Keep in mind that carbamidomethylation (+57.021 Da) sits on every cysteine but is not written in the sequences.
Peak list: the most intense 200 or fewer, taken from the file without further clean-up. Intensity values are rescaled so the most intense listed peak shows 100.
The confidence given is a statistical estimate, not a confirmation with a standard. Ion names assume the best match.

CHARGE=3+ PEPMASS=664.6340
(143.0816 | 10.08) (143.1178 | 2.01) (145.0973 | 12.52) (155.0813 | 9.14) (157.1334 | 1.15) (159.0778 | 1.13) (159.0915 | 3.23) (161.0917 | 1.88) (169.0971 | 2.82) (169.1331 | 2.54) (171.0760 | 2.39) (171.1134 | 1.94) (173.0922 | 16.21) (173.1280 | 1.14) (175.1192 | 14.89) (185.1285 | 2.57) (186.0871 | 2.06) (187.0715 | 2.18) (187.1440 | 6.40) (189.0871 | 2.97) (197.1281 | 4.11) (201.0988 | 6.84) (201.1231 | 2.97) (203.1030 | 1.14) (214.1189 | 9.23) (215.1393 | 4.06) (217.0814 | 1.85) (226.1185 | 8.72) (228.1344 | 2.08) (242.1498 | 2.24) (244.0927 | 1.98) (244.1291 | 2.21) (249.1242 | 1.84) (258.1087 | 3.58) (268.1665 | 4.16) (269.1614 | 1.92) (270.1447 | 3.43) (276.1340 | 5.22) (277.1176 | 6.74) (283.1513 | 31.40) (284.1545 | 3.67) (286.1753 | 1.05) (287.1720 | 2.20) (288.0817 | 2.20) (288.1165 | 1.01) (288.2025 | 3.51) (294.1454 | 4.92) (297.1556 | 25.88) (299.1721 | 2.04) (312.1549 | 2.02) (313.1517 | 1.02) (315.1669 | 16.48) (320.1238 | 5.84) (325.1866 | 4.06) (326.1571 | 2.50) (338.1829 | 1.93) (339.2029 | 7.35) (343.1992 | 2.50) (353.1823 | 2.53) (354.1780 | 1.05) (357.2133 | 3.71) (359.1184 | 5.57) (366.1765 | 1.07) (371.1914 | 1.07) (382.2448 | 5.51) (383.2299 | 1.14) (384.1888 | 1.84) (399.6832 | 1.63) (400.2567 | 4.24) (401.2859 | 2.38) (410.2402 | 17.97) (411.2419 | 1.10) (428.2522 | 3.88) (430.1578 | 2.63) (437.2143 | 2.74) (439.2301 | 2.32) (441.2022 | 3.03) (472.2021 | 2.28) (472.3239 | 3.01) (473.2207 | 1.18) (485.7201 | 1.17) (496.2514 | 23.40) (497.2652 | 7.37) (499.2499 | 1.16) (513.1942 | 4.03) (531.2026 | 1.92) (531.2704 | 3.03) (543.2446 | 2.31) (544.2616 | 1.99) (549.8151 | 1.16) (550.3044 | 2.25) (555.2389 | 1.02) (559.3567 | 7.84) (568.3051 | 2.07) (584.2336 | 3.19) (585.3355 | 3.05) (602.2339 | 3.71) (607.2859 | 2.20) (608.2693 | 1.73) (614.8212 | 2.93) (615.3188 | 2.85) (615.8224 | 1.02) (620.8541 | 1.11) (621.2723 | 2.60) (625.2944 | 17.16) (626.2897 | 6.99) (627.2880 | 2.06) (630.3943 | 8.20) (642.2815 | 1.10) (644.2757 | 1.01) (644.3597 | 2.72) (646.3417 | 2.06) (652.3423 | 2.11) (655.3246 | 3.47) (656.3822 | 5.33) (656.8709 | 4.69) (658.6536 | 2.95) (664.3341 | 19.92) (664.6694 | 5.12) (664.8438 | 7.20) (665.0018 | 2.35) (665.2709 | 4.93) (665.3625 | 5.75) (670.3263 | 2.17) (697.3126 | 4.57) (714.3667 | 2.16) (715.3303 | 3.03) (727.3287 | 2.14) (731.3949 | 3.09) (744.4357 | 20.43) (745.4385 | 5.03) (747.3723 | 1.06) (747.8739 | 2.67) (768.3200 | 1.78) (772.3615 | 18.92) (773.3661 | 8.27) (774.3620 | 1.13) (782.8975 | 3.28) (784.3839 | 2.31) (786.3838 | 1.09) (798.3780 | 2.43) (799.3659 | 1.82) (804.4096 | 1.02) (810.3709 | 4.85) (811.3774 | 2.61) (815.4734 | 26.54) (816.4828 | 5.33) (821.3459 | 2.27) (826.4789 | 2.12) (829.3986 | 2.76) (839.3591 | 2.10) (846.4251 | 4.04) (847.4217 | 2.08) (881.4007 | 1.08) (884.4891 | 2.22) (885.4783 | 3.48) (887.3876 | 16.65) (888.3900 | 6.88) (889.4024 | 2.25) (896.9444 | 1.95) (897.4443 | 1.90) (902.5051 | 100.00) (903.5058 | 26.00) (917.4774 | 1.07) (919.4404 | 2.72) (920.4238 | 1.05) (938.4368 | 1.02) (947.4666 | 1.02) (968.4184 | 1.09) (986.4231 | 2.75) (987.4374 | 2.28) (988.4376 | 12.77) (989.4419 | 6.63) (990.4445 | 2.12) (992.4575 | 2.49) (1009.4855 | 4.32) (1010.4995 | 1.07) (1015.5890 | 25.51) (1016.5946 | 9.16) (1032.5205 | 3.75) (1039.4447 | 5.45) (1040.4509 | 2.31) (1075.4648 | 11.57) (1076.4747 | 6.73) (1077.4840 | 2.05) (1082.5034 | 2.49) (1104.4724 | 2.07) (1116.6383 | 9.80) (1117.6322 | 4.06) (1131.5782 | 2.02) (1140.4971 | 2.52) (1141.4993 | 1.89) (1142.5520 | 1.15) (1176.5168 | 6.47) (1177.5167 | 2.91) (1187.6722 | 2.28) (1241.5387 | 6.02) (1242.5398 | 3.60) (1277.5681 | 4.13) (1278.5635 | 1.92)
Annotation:
y(1) 175.12
y(2) 338.18
y(3) 439.23
y(4) 496.25
y(5) 625.29
y(5)++ 313.15
y(6) 772.36
y(7) 887.39
y(8) 988.44
y(9) 1075.46
y(10) 1176.52
y(11) 1277.57
b(2) 173.09
b(3) 244.13
b(6) 531.20
b(8) 715.33
y(5)-H2O 607.29
y(5)-NH3 608.27
y(8)-H2O++ 485.72
b(2)-H2O 155.08
b(3)-H2O 226.12
b(6)-H2O 513.19
b(7)-H2O 584.23
b(8)-H2O 697.31
a(2) 145.10
int(ADG) 244.09
int(ALT-H2O) 268.17
int(ALT) 286.18
int(DGD) 288.08
int(TAD) 288.12
int(ADGD) 359.12
y(6) isotope 773.37
y(7) isotope 888.39
y(8) isotope 989.44
y(8) 2nd isotope 990.44
y(9) isotope 1076.47
y(9) 2nd isotope 1077.48
y(10) isotope 1177.52
y(11) isotope 1278.56
Assignment: ATADGDALTTSTDFEGTYR
P(correct): 0.99
Molecular formula: C83H126N22O35 | Error: +2.3 ppm | Intensity explained: 25% | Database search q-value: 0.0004 | Residues whose order the peaks leave open: A1-T2, D4-D6, A7-L8
Another precursor seems to contribute: AAATISANASAIIR (2+, m/z 665.38): b(2) 143.08, b(3) 214.12, y(2) 288.20, b(4) 315.17, y(3) 401.29, b(5) 428.25, y(4) 472.32, y(5) 559.36, y(6) 630.39, y(7) 744.44, y(8) 815.47, y(9) 902.51, y(10) 1015.59, y(11) 1116.64, y(12) 1187.67

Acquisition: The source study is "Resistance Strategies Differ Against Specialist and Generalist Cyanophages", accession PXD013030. The proteins were cleaved with trypsin. The fragmentation method was HCD, and the measurements were made on Q Exactive.